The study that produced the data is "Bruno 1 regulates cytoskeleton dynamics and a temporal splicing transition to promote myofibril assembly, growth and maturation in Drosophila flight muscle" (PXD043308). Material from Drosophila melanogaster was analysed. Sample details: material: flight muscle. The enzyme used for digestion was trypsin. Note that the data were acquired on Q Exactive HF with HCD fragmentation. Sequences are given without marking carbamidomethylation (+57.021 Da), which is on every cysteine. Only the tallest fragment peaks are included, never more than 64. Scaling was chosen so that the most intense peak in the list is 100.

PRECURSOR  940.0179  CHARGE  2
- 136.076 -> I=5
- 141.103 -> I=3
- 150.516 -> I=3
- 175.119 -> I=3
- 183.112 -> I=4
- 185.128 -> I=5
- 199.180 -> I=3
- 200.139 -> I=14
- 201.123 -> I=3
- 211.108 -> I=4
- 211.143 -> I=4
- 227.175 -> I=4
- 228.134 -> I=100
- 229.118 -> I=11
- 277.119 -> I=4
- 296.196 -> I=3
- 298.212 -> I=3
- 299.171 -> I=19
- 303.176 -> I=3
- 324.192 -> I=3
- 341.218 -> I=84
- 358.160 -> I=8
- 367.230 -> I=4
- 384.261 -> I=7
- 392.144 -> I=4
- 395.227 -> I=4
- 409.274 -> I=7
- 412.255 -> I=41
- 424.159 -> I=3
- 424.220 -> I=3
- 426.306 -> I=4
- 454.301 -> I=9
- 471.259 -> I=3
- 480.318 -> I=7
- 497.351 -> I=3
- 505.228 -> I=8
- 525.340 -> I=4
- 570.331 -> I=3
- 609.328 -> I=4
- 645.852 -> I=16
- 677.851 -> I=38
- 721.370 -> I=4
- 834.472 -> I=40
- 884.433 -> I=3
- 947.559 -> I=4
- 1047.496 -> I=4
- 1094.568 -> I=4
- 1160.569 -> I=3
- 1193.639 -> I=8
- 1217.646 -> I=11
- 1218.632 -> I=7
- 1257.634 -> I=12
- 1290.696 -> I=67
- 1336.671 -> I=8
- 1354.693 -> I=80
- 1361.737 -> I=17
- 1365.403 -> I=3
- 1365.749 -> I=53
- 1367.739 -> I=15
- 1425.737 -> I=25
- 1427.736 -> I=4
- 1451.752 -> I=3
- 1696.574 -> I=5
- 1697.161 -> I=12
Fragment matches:
m/z 884.433: y8
m/z 1047.496: y9 +Y
m/z 1160.569: y10 +L
m/z 1257.634: y11 +P
m/z 1354.693: y12 +P
m/z 677.851: y12++
m/z 1425.737: y13 +A
m/z 228.134: b2 +IN
m/z 341.218: b3 +L
m/z 454.301: b4 +I
m/z 525.340: b5 +A
m/z 721.370: y7-CH4SO
m/z 1193.639: y11-CH4SO
m/z 1290.696: y12-CH4SO
m/z 1336.671: y12-H2O
m/z 645.852: y12-CH4SO++
m/z 1361.737: y13-CH4SO
m/z 211.108: b2-NH3
m/z 324.192: b3-NH3
m/z 200.139: a2
m/z 426.306: a4
m/z 185.128: int. IA
m/z 199.180: int. LI-CO
m/z 211.143: int. PL
m/z 227.175: int. LI
m/z 298.212: int. LIA
m/z 412.255: int. NLIA
m/z 471.259: int. PPLY
m/z 570.331: int. PPLYV
m/z 136.076: imm Y
Proposed sequence: INLIAPPLYVM[+15.9949]TTSTTK 0.99
PTMs: oxidation on M11; Share of listed intensity explained: 67%; Cleavages seen: 8 of 16; Source protein: Eukaryotic translation initiation factor 2 subunit 1 (eIF2alpha, P41374); Neutral mass: 1878.021 Da